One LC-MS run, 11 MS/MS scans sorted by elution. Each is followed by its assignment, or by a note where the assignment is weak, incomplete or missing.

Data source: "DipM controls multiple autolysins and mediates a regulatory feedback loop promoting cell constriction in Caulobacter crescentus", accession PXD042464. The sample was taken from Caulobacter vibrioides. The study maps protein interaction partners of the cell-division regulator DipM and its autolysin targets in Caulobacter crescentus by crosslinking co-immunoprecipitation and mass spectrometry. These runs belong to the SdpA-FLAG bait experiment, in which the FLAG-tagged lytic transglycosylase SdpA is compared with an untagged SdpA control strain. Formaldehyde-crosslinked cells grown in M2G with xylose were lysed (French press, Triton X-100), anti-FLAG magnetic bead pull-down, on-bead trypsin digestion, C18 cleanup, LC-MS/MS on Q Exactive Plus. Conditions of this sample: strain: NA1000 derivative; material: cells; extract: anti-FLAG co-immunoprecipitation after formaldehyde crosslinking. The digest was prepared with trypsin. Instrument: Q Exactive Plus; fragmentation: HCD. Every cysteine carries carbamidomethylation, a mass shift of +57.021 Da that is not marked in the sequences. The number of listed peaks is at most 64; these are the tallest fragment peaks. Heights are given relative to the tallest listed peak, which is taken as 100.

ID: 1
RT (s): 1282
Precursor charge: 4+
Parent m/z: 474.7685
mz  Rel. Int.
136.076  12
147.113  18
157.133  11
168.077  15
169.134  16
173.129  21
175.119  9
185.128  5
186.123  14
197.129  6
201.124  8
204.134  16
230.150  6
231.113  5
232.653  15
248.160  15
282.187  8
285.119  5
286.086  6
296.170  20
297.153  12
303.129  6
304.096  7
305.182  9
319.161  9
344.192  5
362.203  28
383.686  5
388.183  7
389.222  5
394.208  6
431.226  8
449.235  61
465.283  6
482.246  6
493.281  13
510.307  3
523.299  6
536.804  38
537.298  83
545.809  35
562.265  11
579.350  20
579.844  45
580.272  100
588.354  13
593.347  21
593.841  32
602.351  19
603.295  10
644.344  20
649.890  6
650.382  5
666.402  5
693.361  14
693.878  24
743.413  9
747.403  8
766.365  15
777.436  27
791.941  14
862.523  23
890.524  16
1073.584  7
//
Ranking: {"QGKPVVGRPGNIIMSGGTK": "confident, 99%"}
Chemical formula: C81H142N26O24S | Theoretical neutral mass: 1895.0411 Da | Intensity explained: 66%
Ions assigned:
ion	m/z
y1	147.113
b2-H2O	168.077
PV-CO internal	169.134
GK internal	186.123
PV internal	197.129
y2-H2O	230.150
y2	248.160
b3-H2O	296.170
b3-NH3	297.153
SGGT internal	303.129
y3	305.182
y4-H2O	344.192
y4	362.203
b4-NH3	394.208
y5-H2O	431.226
y5	449.235
b5-NH3	493.281
b5	510.307
b11-H2O^2	536.804
b11-NH3^2	537.298
b11^2	545.809
y6-H2O	562.265
y6	580.272
b12-H2O^2	593.347
b12-NH3^2	593.841
b12^2	602.351
y13^2	644.344
b13-H2O^2	649.890
b13-NH3^2	650.382
y7	693.361
y14^2	693.878
y15^2	743.413
y16^2	791.941
b11-NH3	1073.584

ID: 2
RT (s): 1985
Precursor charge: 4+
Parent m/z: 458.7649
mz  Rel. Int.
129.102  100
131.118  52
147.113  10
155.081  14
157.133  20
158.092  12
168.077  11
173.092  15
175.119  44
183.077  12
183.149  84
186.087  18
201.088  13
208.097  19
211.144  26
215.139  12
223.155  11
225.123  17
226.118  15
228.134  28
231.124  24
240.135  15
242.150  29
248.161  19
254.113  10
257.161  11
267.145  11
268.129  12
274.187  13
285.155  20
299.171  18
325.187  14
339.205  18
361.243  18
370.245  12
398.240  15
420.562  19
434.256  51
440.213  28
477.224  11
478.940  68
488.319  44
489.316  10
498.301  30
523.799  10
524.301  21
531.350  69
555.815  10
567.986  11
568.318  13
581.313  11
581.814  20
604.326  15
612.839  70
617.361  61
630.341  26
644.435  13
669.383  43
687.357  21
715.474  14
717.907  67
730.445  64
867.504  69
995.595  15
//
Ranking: {"LQGVPINDKHIETIVR": "confident, 99%"}
Chemical formula: C81H138N24O24 | Theoretical neutral mass: 1831.0316 Da | Intensity explained: 59%
Ions assigned:
ion	m/z
y1-NH3	158.092
y1	175.119
PI-CO internal	183.149
QG internal	186.087
PI internal	211.144
TI internal	215.139
b2-NH3	225.123
IN internal	228.134
b2	242.150
y2-NH3	257.161
y2	274.187
QGV internal	285.155
b3	299.171
PIN internal	325.187
y3-NH3	370.245
b4	398.240
y7^2	434.256
PIND internal	440.213
y12^3	478.940
y4	488.319
y8^2	498.301
y9^2	555.815
y10-NH3^2	604.326
y10^2	612.839
y5	617.361
y11^2	669.383
y12^2	717.907
y6	730.445
y7	867.504
y8	995.595
Apparently also in the isolation window: EAAIGILTK, charge 2, m/z 458.28; its peaks: y1 147.113, b2 201.088, y2 248.161, y3 361.243, y5 531.350, y6 644.435, y7 715.474

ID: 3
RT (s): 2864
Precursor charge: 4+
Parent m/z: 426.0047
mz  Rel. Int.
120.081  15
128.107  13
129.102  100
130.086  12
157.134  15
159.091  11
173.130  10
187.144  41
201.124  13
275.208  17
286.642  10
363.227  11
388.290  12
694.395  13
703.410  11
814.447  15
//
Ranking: {"VTLKVESIQEWLKK": "fairly confident, 90%"}
Chemical formula: C79H133N19O22 | Theoretical neutral mass: 1699.9873 Da | Intensity explained: 67%
Ions assigned:
ion	m/z
y1-H2O	129.102
y1-NH3	130.086
Imm-W	159.091
a2	173.130
b2	201.124
y2	275.208
y3	388.290
y11^2	694.395
y5	703.410
y6-NH3	814.447

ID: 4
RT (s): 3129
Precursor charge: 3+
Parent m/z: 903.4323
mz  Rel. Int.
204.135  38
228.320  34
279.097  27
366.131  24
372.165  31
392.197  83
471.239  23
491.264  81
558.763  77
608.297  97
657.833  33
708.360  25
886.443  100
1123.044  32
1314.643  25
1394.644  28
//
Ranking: {"YDSVHGRFPGVVTSGEDWIDVGMGK": "fairly confident, 90%"}
Chemical formula: C120H178N32O38S | Theoretical neutral mass: 2707.2701 Da | Intensity explained: 71%
Ions assigned:
ion	m/z
y2	204.135
b2	279.097
b3	366.131
y4	392.197
y5	491.264
b10^2	558.763
b11^2	608.297
b12^2	657.833
b13^2	708.360
b12	1314.643
y13	1394.644

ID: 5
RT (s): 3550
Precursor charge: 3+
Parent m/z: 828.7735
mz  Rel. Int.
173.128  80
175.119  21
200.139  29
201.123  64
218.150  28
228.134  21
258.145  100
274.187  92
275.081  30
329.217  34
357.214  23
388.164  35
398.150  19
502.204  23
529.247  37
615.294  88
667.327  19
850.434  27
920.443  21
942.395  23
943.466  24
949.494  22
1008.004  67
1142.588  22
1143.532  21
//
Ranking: {"TVGVIGAGQMGSGIAHVVALGGYDVR": "fairly confident, 90%"}
Chemical formula: C108H178N32O33S | Theoretical neutral mass: 2483.2955 Da | Intensity explained: 63%
Ions assigned:
ion	m/z
a2	173.128
y1	175.119
b2	201.123
LGG internal	228.134
b3	258.145
y2	274.187
a4	329.217
b4	357.214
AGQM internal	388.164
y8	850.434
y9	949.494
y21^2	1008.004
y24^2	1142.588

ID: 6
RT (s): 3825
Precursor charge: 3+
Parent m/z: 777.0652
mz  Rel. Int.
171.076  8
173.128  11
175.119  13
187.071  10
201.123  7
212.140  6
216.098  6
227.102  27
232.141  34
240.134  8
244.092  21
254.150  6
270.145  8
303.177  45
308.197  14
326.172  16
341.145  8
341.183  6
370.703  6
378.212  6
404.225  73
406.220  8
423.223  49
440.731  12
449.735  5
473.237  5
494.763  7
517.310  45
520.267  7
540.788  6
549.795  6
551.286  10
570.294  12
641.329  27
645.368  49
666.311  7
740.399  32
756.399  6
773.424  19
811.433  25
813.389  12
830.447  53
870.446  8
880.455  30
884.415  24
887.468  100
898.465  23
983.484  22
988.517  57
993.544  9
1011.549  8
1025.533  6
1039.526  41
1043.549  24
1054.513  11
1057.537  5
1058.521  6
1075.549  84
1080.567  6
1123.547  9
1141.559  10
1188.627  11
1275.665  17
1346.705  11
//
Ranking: {"GGEPPLDFAVASLSTGGQQLTAGR": "confident, 99%"}
Chemical formula: C100H161N29O35 | Theoretical neutral mass: 2328.1710 Da | Intensity explained: 78%
Ions assigned:
ion	m/z
SL-CO internal	173.128
y1	175.119
GE internal	187.071
SL internal	201.123
a3	216.098
EP internal	227.102
y2	232.141
b3	244.092
y3	303.177
PPL internal	308.197
PLD internal	326.172
b4	341.145
y7-H2O^2	378.212
y4	404.225
PPLD internal	423.223
PLDF internal	473.237
y10^2	494.763
y5	517.310
b6	551.286
PPLDF internal	570.294
PPLDFA internal	641.329
y6	645.368
b7	666.311
y7-NH3	756.399
y7	773.424
y8	830.447
y9-NH3	870.446
b9	884.415
y9	887.468
b10	983.484
y10	988.517
y21^2	1043.549
b11	1054.513
y11-H2O	1057.537
y11-NH3	1058.521
y11	1075.549
b12-H2O	1123.547
b12	1141.559
y12	1188.627
y13	1275.665
y14	1346.705

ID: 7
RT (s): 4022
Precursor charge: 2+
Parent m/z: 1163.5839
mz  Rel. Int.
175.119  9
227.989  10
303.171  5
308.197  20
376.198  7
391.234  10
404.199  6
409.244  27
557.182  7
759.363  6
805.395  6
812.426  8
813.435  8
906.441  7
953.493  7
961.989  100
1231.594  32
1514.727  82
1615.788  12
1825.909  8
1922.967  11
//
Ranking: {"FAGGAPPITPWPVETPLSMSDR": "fairly confident, 90%"}
Chemical formula: C106H160N26O31S | Theoretical neutral mass: 2325.1464 Da | Intensity explained: 90%
Ions assigned:
ion	m/z
y1	175.119
PPI internal	308.197
a5	376.198
b5	404.199
PPIT internal	409.244
y7	805.395
b9	812.426
b9 isotope	813.435
y8	906.441
y17-NH3^2	953.493
y17^2	961.989
y11	1231.594
y13	1514.727
y14	1615.788
y16	1825.909
y17	1922.967

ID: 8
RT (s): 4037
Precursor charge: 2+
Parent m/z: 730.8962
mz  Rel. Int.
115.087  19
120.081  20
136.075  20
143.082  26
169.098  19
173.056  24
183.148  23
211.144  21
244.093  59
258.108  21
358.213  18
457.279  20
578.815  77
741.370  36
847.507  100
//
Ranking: {"AADGAEVPIFVLMK": "tentative, 60%"}
Ions assigned:
ion	m/z
a2	115.087
Imm-F	120.081
b2	143.082
ADG internal	244.093
b3	258.108
PIF internal	358.213
VPIF internal	457.279
y7	847.507

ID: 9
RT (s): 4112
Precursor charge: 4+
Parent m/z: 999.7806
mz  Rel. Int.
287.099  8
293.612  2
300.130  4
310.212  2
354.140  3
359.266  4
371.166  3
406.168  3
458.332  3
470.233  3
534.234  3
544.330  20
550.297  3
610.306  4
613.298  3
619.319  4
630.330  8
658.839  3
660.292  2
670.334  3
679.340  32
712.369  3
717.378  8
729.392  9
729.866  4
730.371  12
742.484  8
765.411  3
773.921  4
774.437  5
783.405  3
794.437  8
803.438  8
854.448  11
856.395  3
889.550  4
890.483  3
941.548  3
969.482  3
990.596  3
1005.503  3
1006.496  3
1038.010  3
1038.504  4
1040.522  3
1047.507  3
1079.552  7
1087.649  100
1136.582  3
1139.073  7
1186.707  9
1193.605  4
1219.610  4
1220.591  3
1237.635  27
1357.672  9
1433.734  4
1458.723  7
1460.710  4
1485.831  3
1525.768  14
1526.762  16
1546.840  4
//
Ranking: {"NDGLNIRAPQGTPVLSSADGEIAYAGNQVPTFGNLVLVK": "fairly confident, 90%"}
Chemical formula: C176H283N49O57 | Theoretical neutral mass: 3995.0752 Da | Intensity explained: 59%
Ions assigned:
ion	m/z
b3	287.099
GNQ internal	300.130
PVL internal	310.212
y3	359.266
AGNQ internal	371.166
y4	458.332
y10^2	544.330
b12-H2O^2	610.306
b12^2	619.319
b13-H2O^2	658.839
b14^2	717.378
y7	742.484
b7-H2O	765.411
b15^2	773.921
b7	783.405
b8	854.448
y8	889.550
y9	990.596
b21-H2O^2	1038.010
b21-NH3^2	1038.504
b10	1079.552
y10	1087.649
b11	1136.582
b23^2	1139.073
y11	1186.707
b12-H2O	1219.610
b24^2	1220.591
b12	1237.635
b14	1433.734
y14	1485.831
b15	1546.840

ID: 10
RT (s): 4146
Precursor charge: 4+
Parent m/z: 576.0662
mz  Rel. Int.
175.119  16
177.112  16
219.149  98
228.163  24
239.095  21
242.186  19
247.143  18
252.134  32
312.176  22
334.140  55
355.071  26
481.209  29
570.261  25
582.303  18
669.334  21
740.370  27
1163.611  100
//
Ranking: {"VFADFFAVLKPGGVLAVEEHR": "fairly confident, 90%"}
Chemical formula: C109H165N27O28 | Theoretical neutral mass: 2300.2317 Da | Intensity explained: 79%
Ions assigned:
ion	m/z
y1	175.119
a2	219.149
LK internal	242.186
b2	247.143
y2	312.176
FAD internal	334.140
FADF internal	481.209
y4	570.261
y11^2	582.303
y5	669.334
y6	740.370
y11	1163.611

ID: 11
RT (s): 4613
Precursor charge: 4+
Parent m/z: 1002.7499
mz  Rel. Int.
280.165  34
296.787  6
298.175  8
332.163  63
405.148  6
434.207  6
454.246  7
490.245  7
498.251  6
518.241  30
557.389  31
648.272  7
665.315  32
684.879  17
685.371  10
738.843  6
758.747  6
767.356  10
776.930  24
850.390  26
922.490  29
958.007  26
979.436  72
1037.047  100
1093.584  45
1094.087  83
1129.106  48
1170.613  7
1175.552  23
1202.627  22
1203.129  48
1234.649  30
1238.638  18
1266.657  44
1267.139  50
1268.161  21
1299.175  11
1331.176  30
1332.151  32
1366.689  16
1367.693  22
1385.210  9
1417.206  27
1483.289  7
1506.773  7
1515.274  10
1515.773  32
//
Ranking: {"M[Oxidation]IAWFGGAEPVTAEGAM[Oxidation]ALASAYQAIGQNPQATDLIRR": "fairly confident, 90%"}
Chemical formula: C175H275N49O55S2 | Theoretical neutral mass: 4006.9670 Da | Intensity explained: 82%
Ions assigned:
ion	m/z
PVT-H2O internal	280.165
PVT internal	298.175
b3	332.163
b4-CH4SO	454.246
a4	490.245
PVTAE internal	498.251
b4	518.241
y4	557.389
b5	665.315
y12^2	684.879
y14^2	776.930
b8	850.390
y16^2	922.490
y17^2	958.007
b9	979.436
y19^2	1037.047
y20^2	1093.584
y20^2 isotope	1094.087
y21^2	1129.106
b11	1175.552
y22^2	1202.627
y22^2 isotope	1203.129
y24-CH4SO^2	1234.649
y24^2	1266.657
y25-CH4SO^2	1299.175
y25^2	1331.176
y26^2	1366.689
y27-CH4SO^2	1385.210
y27^2	1417.206
y29-NH3^2	1506.773
y29^2	1515.274
y29^2 isotope	1515.773